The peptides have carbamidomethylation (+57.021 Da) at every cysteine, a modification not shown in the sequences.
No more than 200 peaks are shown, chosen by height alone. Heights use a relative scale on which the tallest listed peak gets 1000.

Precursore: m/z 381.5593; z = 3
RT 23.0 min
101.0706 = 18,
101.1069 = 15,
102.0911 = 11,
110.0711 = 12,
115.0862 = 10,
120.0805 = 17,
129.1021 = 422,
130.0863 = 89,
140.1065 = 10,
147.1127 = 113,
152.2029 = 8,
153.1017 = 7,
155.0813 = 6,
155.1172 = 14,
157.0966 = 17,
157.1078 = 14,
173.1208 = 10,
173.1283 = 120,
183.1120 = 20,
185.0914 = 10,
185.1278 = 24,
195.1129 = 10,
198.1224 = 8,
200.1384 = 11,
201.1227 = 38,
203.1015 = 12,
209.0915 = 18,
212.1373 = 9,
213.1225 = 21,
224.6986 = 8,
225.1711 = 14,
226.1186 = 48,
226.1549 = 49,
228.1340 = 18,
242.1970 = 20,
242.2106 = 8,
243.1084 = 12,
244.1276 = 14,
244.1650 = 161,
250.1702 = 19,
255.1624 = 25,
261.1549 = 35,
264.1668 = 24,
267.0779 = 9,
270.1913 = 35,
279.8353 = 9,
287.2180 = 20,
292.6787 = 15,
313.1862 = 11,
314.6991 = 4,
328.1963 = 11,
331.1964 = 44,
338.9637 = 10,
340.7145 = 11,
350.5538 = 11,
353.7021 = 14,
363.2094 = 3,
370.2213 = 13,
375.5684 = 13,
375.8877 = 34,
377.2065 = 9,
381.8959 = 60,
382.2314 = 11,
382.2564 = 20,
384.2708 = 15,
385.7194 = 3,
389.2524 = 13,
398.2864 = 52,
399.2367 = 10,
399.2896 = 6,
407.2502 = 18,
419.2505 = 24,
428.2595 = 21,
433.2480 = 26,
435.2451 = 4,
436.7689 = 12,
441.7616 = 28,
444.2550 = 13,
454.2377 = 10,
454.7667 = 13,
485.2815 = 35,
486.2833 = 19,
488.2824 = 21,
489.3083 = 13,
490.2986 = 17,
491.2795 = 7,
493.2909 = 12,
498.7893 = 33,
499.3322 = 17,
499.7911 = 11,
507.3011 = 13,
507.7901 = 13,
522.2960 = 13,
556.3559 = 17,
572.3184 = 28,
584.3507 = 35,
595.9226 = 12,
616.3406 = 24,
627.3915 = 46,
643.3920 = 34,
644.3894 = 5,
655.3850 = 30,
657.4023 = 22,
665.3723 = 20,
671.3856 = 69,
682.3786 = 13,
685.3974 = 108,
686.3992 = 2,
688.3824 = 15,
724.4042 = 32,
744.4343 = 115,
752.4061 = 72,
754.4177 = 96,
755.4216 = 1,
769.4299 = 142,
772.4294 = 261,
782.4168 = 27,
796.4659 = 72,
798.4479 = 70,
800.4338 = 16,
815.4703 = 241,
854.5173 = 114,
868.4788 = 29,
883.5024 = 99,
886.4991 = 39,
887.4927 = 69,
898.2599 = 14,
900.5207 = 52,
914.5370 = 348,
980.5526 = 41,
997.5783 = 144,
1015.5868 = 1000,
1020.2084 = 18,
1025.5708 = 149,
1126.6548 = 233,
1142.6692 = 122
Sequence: RLKEGANINK 90%
Chemical formula: C48H87N17O15 | Monoisotopic mass: 1141.6568 Da | Precursor error: -0.6 ppm | Order not shown by the fragments: R1-L2
Peak identities: 101.1069 imm K; 129.1021 y_1-H2O; 130.0863 y_1-NH3; 147.1127 y_1; 242.1970 a_2; 244.1276 y_2-NH3; 255.1624 b_4-H2O^2+; 261.1549 y_2; 264.1668 b_4^2+; 270.1913 b_2; 292.6787 b_5^2+; 328.1963 b_6^2+; 398.2864 b_3; 399.2896 b_3 isotope; 433.2480 b_8-NH3^2+; 441.7616 b_8^2+; 488.2824 y_4; 556.3559 a_5; 584.3507 b_5; 616.3406 y_6; 627.3915 a_6; 655.3850 b_6; 752.4061 b_7-NH3; 769.4299 b_7; 1142.6692 parent

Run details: The specimen is from Homo sapiens. Detergent lysis, W6/32 anti-HLA class I immunoprecipitation, acid elution, reversed-phase prefractionation pooled into two fractions (odd/even), nano-UPLC-MS/MS on Orbitrap Fusion Lumos, unspecific cleavage, label-free. Recorded for this sample: strain: Jurkat; material: cells; health: T-cell acute lymphoblastic leukemia; treatment: lysis with Triton X-100; dose: 0.113% (w/v); detergent concentration: high relative to critical micelle concentration; extract: HLA class I immunoprecipitation (W6/32); fraction: pooled odd fractions. Protease treatment was omitted before the peptides were measured. For these measurements the instrument was Orbitrap Fusion Lumos.